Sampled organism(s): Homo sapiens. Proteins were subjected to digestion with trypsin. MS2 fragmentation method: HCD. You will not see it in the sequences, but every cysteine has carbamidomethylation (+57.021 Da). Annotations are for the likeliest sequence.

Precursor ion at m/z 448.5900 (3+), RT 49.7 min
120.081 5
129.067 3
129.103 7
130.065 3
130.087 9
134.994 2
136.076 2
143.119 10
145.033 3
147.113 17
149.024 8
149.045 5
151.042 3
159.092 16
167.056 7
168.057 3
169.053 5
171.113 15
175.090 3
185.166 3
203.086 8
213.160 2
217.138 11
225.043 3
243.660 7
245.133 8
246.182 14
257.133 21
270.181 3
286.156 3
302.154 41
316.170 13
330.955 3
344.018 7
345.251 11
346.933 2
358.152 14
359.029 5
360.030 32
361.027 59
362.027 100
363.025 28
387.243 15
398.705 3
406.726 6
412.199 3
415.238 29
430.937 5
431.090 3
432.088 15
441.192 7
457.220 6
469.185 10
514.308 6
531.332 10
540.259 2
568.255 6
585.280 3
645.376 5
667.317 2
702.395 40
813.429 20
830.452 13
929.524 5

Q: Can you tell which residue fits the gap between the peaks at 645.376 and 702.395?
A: It works out to 57.019, which fits glycine (G) (residue mass 57.021).

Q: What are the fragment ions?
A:
147.113	y(1)
246.182	y(2)
345.251	y(3)
531.332	y(4)
645.376	y(5)
702.395	y(6)
830.452	y(7)
929.524	y(8)
171.113	b(2)
302.154	b(3)
415.238	b(4)
514.308	b(5)
813.429	b(8)
129.103	y(1)-H2O
130.087	y(1)-NH3
143.119	a(2)
387.243	a(4)
316.170	internal-AML
358.152	internal-GNW
457.220	internal-GNWV
159.092	imm. W

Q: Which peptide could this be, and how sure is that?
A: VAMLVQGNWVVK
Confidence: firm
Other possibilities: n/a

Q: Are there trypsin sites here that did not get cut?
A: None present.

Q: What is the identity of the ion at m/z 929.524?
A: The signal at m/z 929.524 is annotated y(8): the last 8 residues (VQGNWVVK), charge 1+.

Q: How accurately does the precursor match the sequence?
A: The deviation from the calculated m/z of 448.5883 is +3.7 ppm.

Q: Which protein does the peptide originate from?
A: DNA-directed RNA polymerase III subunit RPC5 (POLR3E, Q9NVU0), residues 317 to 328.